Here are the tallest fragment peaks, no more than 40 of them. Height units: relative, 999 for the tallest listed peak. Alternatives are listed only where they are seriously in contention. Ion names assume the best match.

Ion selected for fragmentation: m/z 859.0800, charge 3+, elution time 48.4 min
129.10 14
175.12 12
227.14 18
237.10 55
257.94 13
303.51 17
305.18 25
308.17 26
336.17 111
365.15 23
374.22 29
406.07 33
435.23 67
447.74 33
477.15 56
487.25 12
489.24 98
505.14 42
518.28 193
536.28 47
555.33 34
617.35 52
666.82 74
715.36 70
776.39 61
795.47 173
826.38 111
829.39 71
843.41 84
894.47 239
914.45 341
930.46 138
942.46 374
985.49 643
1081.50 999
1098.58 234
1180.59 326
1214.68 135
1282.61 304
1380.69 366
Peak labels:
y3: 305.18
y5: 555.33
y6: 715.36
y7: 843.41
y8: 914.45
y9: 985.49
y10: 1098.58
b2: 227.14
b8: 942.46
y1-18: 129.10
y7-17: 826.38
internal-HLG: 308.17
Candidate: [+42.0106]-ALSQKEQDIQM[+15.9949]M[+15.9949]LAAQC[+57.0215]HLGTK [0.90]
Mods: acetylation on the N-terminus, oxidation on M11, oxidation on M12 and carbamidomethylation on C17 | Theoretical neutral mass: 2574.2240 Da | Explained intensity: 34% | Bonds covered: 9 of 21 | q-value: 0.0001 | Protein match: Small ribosomal subunit protein uS2 (CHLREDRAFT_126059, A8IB25) | Protein positions: 2-23 | Taxon: Chlamydomonas reinhardtii

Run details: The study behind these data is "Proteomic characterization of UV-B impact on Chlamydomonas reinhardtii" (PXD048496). Sample source (organism): Chlamydomonas reinhardtii. Conditions of this sample: material: cells, membrane-enriched pellet; treatment: control (UV-B blocked); time: 16 h; medium: High Salt Medium. The protease used was trypsin. Tandem mass spectra were obtained on Q Exactive HF.